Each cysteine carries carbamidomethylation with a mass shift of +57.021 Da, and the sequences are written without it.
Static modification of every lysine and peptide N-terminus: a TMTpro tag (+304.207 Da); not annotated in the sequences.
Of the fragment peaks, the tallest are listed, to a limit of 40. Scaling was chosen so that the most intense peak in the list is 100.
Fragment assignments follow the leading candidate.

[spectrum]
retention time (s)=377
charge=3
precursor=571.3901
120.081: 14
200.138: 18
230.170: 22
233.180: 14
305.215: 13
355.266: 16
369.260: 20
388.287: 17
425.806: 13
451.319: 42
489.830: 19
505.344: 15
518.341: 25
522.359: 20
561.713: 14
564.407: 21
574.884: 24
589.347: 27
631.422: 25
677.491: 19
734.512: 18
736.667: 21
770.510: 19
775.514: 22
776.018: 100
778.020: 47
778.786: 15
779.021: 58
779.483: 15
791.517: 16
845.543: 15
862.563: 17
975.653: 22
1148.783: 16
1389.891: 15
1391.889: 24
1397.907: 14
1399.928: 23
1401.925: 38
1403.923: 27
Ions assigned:
451.319,y1
631.422,b6^2+
518.341,b4^2+
574.884,b5^2+
975.653,y6
564.407,y2
369.260,b1^2+
489.830,b3^2+
677.491,y3
734.512,y4
862.563,y5
1148.783,b5
845.543,y5-NH3
425.806,b2^2+
305.215,whole tag
Candidate sequences:
  KLQGLLK | 0.85
  KIQGLLK | 0.10
Modified residues: only the fixed ones
Chemical formula: C61[13C]21H145N13[15N]6O18
Calculated mass: 1711.1542 Da
Mass error: -3.3 ppm
Share of listed intensity explained: 33%
Cleavages seen: 6 of 6
Observed mass: 1711.148 Da

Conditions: The origin of the sample is Homo sapiens. Experimental condition: run type: fraction series; material: spinal cord tissue; extract: high-pH reversed-phase peptide fraction; fraction: 54. Digestion was done with trypsin. Peptides were fragmented with HCD and the spectra were recorded on Orbitrap Astral.